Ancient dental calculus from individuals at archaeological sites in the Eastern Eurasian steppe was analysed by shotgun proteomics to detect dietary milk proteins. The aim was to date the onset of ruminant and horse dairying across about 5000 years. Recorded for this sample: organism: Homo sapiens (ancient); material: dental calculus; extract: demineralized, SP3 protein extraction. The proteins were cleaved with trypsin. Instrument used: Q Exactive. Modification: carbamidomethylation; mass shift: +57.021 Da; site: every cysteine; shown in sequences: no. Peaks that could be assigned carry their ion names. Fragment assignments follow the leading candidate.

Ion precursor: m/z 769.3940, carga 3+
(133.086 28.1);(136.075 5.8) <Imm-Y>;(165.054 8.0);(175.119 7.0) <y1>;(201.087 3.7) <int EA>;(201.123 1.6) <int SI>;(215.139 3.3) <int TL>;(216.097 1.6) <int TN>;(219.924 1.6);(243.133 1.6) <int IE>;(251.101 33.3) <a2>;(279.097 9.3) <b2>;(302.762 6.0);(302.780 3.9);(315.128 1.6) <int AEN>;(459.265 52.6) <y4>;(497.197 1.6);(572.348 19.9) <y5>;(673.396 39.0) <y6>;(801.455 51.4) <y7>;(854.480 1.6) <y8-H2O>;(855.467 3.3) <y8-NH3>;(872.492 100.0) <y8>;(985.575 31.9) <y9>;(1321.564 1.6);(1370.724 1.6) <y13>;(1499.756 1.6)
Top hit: DYTNSIIEAENAIAQTLGNLR
Confidence in the match: 0.99
Competing matches: none
Mods: none | Calculated monoisotopic mass: 2305.1550 Da | Error: +2.2 ppm | Share of listed intensity explained: 88% | Cleavages seen: 9 of 20 | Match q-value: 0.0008 | Observed mass: 2305.160 Da | Order not shown by the fragments: D1-Y2, T3-E8, A9-A12, G18-L20